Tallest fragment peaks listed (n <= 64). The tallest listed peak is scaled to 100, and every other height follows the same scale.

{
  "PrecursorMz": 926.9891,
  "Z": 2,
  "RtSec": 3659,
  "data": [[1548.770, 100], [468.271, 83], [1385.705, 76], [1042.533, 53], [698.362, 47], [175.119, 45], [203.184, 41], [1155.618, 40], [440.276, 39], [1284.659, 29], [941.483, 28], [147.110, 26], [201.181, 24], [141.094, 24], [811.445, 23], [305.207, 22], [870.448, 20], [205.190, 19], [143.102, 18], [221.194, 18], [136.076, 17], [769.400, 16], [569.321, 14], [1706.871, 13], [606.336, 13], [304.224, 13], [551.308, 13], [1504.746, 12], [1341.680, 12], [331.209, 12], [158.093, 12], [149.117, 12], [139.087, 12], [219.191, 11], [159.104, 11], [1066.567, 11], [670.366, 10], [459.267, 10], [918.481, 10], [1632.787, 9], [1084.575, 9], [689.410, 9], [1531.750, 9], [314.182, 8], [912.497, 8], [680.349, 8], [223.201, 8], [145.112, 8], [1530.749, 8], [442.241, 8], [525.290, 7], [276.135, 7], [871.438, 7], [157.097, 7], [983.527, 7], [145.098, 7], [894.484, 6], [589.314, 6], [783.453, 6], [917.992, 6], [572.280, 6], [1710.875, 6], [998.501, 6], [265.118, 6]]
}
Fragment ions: y1 +R 175.119, y3 +GV 331.209, y4 +Q 459.267, y5 +F 606.336, y6 +Y 769.400, y7 +T 870.448, y8 +A 941.483, y9 +T 1042.533, y10 +I 1155.618, y11 +E 1284.659, y12 +T 1385.705, b1 +[iTRAQ8plex]-Y 468.271, b2 +T 569.321, b3 +E 698.362, b4 +I 811.445, b5 +T 912.497, b6 +A 983.527, b7 +T 1084.575, y1-NH3 158.093, y3-NH3 314.182, y4-NH3 442.241, y5-NH3 589.314, b2-H2O 551.308, b3-H2O 680.349, b5-H2O 894.484, b7-H2O 1066.567, b10-H2O 1504.746, a1 440.276, a3 670.366, a4 783.453, precursor-H2O 2+ 917.992, precursor-NH3 2+ 918.481, internal GV 157.097, internal TY 265.118, internal FQ 276.135, imm. Y 136.076
Leading candidate: [iTRAQ8plex]-YTEITATYFQGVR - 99%
Molecular formula: C78[13C]7H129N20[15N]O25; Calculated mass: 1851.9674 Da; Share of listed intensity explained: 61%; Cleavages seen: 11 of 12; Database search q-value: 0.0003; Precursor neutral mass: 1851.964 Da; Residues whose order the peaks leave open: G11-V12

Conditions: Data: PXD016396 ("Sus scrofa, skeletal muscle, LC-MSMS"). Biological source: Sus scrofa domesticus. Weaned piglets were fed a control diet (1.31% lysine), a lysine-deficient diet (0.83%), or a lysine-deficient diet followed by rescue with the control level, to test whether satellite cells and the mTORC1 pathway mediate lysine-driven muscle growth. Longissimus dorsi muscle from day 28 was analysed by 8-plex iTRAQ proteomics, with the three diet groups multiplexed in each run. Sample conditions: run type: fraction series; strain: Duroc x Landrace x Large White crossbred; material: longissimus dorsi skeletal muscle; multiplexed diets: control (1.31% lysine), lysine deficiency (0.83% lysine), lysine rescue, pooled reference; fraction: 8. Proteins were digested with trypsin. The spectra come from Orbitrap Fusion, and fragmentation was by HCD.